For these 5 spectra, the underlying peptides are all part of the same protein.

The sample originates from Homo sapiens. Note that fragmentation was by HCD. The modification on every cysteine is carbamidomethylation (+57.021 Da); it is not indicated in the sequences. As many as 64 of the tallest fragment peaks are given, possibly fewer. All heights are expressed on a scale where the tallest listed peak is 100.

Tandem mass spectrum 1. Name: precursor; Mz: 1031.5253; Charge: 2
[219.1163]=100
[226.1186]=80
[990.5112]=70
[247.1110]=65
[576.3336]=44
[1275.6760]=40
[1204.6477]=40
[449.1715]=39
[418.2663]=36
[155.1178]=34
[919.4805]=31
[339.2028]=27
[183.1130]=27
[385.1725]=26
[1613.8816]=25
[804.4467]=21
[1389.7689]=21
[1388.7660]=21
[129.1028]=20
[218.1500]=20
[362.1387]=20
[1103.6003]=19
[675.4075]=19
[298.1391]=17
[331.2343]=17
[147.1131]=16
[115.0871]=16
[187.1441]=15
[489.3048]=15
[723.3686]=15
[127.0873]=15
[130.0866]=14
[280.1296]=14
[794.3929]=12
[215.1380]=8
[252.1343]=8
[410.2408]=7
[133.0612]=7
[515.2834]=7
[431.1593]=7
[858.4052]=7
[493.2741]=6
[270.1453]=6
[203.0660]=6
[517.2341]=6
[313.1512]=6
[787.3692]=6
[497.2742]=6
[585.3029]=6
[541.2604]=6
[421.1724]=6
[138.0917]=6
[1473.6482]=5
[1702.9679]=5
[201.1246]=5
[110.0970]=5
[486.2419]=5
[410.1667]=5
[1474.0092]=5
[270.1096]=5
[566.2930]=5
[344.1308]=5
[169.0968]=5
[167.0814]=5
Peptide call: M[Oxidation]VDSPQLATLADEVSASLAK, probability 99%
Fragment annotation: 147.1131 is y1, 218.1500 is y2, 331.2343 is y3, 418.2663 is y4, 489.3048 is y5, 576.3336 is y6, 675.4075 is y7, 804.4467 is y8, 919.4805 is y9, 990.5112 is y10, 1103.6003 is y11, 1204.6477 is y12, 1275.6760 is y13, 1388.7660 is y14, 1613.8816 is y16, 247.1110 is b2, 362.1387 is b3, 449.1715 is b4, 787.3692 is b7, 858.4052 is b8, 129.1028 is y1-H2O, 130.0866 is y1-NH3, 201.1246 is y2-NH3, 183.1130 is b2-CH4SO, 298.1391 is b3-CH4SO, 344.1308 is b3-H2O, 385.1725 is b4-CH4SO, 431.1593 is b4-H2O, 723.3686 is b7-CH4SO, 219.1163 is a2, 187.1441 is int TL-CO, 203.0660 is int DS, 215.1380 is int TL, 226.1186 is int PQ, 313.1512 is int SPQ, 339.2028 is int PQL, 410.2408 is int PQLA, 1389.7689 is y14 isotope

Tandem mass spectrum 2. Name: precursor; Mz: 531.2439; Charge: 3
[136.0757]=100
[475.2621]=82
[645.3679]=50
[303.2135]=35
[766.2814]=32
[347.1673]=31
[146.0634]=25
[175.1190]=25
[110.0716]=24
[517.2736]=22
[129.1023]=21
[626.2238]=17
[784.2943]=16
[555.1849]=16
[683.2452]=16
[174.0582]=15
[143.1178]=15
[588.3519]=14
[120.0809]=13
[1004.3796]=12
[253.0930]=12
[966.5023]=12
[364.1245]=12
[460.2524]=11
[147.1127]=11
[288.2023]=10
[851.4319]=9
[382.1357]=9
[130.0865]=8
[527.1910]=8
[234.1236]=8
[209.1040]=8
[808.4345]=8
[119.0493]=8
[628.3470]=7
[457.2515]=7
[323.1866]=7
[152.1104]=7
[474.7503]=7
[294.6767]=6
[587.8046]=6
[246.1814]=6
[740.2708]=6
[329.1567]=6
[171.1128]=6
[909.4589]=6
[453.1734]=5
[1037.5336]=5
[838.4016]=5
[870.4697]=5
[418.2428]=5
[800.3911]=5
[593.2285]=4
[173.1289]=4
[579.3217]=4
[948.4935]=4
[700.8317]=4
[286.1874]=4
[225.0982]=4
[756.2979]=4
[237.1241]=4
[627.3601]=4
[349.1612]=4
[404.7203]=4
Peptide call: [Acetyl]-MEDHAGTYGLGDRK, probability 99%
Fragment annotation: 147.1127 is y1, 303.2135 is y2, 152.1104 is y2²⁺, 418.2428 is y3, 475.2621 is y4, 588.3519 is y5, 294.6767 is y5²⁺, 645.3679 is y6, 323.1866 is y6²⁺, 808.4345 is y7, 404.7203 is y7²⁺, 966.5023 is y9, 1037.5336 is y10, 587.8046 is y11²⁺, 174.0582 is b1, 555.1849 is b4, 626.2238 is b5, 683.2452 is b6, 784.2943 is b7, 1004.3796 is b9, 129.1023 is y1-H2O, 130.0865 is y1-NH3, 286.1874 is y2-NH3, 457.2515 is y4-H2O, 627.3601 is y6-H2O, 628.3470 is y6-NH3, 948.4935 is y9-H2O, 474.7503 is y9-H2O²⁺, 700.8317 is y13-H2O²⁺, 766.2814 is b7-H2O, 146.0634 is a1, 527.1910 is a4, 756.2979 is a7, 143.1178 is int GL-CO, 171.1128 is int GL, 209.1040 is int HA, 225.0982 is int DH-CO, 253.0930 is int DH, 329.1567 is int GDR, 364.1245 is int EDH-H2O, 382.1357 is int EDH, 453.1734 is int EDHA, 110.0716 is H immonium, 136.0757 is Y immonium

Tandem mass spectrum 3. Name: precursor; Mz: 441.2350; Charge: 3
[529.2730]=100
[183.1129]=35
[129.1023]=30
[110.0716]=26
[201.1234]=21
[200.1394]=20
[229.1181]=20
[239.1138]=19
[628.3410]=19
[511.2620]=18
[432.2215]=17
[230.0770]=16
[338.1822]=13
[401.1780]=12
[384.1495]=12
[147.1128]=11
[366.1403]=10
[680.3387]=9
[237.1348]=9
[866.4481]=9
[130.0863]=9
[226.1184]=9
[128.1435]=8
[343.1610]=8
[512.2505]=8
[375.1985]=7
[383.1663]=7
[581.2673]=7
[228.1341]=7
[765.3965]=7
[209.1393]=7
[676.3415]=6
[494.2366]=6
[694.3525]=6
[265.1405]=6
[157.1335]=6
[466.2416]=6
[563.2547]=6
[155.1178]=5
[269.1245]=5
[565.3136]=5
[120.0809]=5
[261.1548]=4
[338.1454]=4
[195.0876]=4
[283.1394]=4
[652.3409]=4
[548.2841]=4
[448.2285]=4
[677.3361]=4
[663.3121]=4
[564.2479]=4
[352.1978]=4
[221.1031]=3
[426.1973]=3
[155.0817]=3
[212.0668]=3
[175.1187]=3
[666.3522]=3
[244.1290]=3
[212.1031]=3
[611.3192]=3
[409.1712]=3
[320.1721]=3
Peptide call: LDNITHVPGGGNK, probability 99%
Fragment annotation: 147.1128 is y1, 261.1548 is y2, 375.1985 is y4, 432.2215 is y5, 529.2730 is y6, 265.1405 is y6²⁺, 628.3410 is y7, 765.3965 is y8, 866.4481 is y9, 229.1181 is b2, 343.1610 is b3, 694.3525 is b6, 129.1023 is y1-H2O, 130.0863 is y1-NH3, 244.1290 is y2-NH3, 512.2505 is y6-NH3, 611.3192 is y7-NH3, 676.3415 is b6-H2O, 201.1234 is a2, 666.3522 is a6, 155.0817 is int PG, 200.1394 is int NI-CO, 209.1393 is int HV-CO, 212.1031 is int PGG, 221.1031 is int TH-H2O, 228.1341 is int NI, 230.0770 is int DN, 237.1348 is int HV, 239.1138 is int TH, 269.1245 is int PGGG, 320.1721 is int THV-H2O, 338.1822 is int THV, 352.1978 is int ITH, 383.1663 is int PGGGN, 466.2416 is int NITH, 110.0716 is H immonium

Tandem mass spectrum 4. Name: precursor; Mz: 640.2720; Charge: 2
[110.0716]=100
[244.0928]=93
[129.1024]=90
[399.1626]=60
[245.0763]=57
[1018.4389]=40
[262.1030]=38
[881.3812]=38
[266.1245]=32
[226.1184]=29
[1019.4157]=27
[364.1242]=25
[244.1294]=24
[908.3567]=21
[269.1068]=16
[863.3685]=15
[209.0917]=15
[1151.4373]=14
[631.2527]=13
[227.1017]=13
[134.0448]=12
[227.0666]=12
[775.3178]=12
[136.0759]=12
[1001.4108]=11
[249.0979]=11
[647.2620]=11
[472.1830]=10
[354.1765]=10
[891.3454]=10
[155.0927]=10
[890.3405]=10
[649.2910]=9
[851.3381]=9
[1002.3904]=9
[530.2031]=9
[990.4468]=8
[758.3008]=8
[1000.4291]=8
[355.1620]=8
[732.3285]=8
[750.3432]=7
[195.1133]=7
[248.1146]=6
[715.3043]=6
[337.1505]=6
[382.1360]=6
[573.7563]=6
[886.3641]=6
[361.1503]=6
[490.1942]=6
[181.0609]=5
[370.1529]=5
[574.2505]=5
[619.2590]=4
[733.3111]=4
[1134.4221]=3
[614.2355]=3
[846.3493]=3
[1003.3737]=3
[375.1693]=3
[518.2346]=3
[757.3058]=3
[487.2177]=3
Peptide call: KDQGGYTMHQD, probability 99%
Fragment annotation: 134.0448 is y1, 262.1030 is y2, 399.1626 is y3, 530.2031 is y4, 631.2527 is y5, 851.3381 is y7, 908.3567 is y8, 1151.4373 is y10, 244.1294 is b2, 649.2910 is b6, 750.3432 is b7, 881.3812 is b8, 1018.4389 is b9, 573.7563 is b10²⁺, 244.0928 is y2-H2O, 245.0763 is y2-NH3, 382.1360 is y3-NH3, 890.3405 is y8-H2O, 1134.4221 is y10-NH3, 226.1184 is b2-H2O, 227.1017 is b2-NH3, 354.1765 is b3-H2O, 355.1620 is b3-NH3, 732.3285 is b7-H2O, 733.3111 is b7-NH3, 863.3685 is b8-H2O, 1000.4291 is b9-H2O, 1001.4108 is b9-NH3, 990.4468 is a9, 266.1245 is int HQ, 269.1068 is int MH, 370.1529 is int TMH, 110.0716 is H immonium, 136.0759 is Y immonium, 891.3454 is y8-H2O isotope

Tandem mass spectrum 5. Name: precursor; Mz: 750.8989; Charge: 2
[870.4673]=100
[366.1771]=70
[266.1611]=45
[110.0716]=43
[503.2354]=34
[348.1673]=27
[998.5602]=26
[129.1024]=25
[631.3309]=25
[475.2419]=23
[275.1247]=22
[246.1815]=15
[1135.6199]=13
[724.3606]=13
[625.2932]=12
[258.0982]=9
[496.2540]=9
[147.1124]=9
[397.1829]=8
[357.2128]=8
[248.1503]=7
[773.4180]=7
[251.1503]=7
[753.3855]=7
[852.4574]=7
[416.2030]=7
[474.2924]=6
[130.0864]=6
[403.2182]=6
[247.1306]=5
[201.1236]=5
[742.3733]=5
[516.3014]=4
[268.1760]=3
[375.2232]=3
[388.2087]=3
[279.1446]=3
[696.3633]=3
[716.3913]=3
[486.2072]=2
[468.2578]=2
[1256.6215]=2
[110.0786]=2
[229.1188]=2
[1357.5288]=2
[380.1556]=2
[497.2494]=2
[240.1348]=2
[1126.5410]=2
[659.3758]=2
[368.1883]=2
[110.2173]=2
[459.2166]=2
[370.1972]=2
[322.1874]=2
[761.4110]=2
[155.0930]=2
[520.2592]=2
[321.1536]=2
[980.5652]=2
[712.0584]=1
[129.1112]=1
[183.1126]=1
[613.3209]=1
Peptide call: N[Deamidated]IHHKPGGGQVEVK, probability 99%
Fragment annotation: 147.1124 is y1, 246.1815 is y2, 375.2232 is y3, 474.2924 is y4, 659.3758 is y6, 716.3913 is y7, 773.4180 is y8, 870.4673 is y9, 998.5602 is y10, 1135.6199 is y11, 229.1188 is b2, 366.1771 is b3, 503.2354 is b4, 631.3309 is b5, 129.1024 is y1-H2O, 130.0864 is y1-NH3, 357.2128 is y3-H2O, 852.4574 is y9-H2O, 348.1673 is b3-H2O, 486.2072 is b4-NH3, 613.3209 is b5-H2O, 201.1236 is a2, 475.2419 is a4, 247.1306 is int HH-CO, 251.1503 is int IH, 266.1611 is int HK, 275.1247 is int HH, 388.2087 is int IHH, 397.1829 is int PGGGQ, 403.2182 is int HHK, 496.2540 is int PGGGQV, 516.3014 is int IHHK, 110.0716 is H immonium

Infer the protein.
Microtubule-associated protein tau (MAPT, P10636).

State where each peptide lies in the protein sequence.
MEDHAGTYGLGDRK (11-24), KDQGGYTMHQD (24-34), NIHHKPGGGQVEVK (644-657), LDNITHVPGGGNK (674-686), MVDSPQLATLADEVSASLAK (736-755).

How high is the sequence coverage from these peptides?
Of the 758 residues in the protein, the peptides cover 71, or 9%.